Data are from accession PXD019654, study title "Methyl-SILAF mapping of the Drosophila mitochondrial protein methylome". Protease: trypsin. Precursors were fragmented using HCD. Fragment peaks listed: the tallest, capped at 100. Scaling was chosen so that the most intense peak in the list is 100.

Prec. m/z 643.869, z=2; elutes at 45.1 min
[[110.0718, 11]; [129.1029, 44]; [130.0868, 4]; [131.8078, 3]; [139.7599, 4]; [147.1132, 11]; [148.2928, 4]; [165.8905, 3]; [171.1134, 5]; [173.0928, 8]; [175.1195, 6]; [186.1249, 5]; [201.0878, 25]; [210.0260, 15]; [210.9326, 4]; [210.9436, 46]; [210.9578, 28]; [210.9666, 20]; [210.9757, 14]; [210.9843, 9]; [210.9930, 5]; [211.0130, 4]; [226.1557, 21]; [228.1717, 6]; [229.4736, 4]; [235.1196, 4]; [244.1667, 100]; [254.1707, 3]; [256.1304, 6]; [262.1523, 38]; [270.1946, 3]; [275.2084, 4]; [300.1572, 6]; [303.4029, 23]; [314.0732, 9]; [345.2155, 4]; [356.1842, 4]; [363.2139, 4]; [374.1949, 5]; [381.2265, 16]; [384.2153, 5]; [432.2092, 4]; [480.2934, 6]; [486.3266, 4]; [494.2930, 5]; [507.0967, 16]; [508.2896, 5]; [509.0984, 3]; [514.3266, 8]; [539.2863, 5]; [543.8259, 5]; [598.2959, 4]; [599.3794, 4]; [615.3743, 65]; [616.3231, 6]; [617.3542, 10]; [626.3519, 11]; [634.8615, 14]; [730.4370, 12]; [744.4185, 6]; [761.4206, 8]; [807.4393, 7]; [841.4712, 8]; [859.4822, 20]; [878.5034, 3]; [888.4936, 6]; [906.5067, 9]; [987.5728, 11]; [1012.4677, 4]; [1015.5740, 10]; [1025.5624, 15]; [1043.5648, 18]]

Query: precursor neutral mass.
Evaluating 2 × (m/z − 1.00728) gives 1285.723 Da.

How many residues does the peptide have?
11 amino acid residues.

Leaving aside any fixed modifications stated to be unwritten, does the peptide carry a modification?
No, there is none to report.

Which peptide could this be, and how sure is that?
EAVKEIHVHPK, probability 0.99

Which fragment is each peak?
m/z 110.0718: imm. H
m/z 129.1029: y1-H2O+
m/z 130.0868: y1-NH3+
m/z 147.1132: y1+
m/z 173.0928: a2+
m/z 201.0878: b2+
m/z 226.1557: y2-H2O+
m/z 244.1667: y2+
m/z 300.1572: b3+
m/z 363.2139: y3-H2O+
m/z 374.1949: internal HVH
m/z 381.2265: y3+
m/z 480.2934: y4+
m/z 494.2930: y8++
m/z 508.2896: internal KEIH
m/z 539.2863: b5-H2O+
m/z 543.8259: y9++
m/z 617.3542: y5+
m/z 634.8615: parent-H2O++
m/z 730.4370: y6+
m/z 807.4393: b7+
m/z 841.4712: y7-H2O+
m/z 859.4822: y7+
m/z 888.4936: b8-H2O+
m/z 906.5067: b8+
m/z 987.5728: y8+
m/z 1015.5740: a9+
m/z 1025.5624: b9-H2O+
m/z 1043.5648: b9+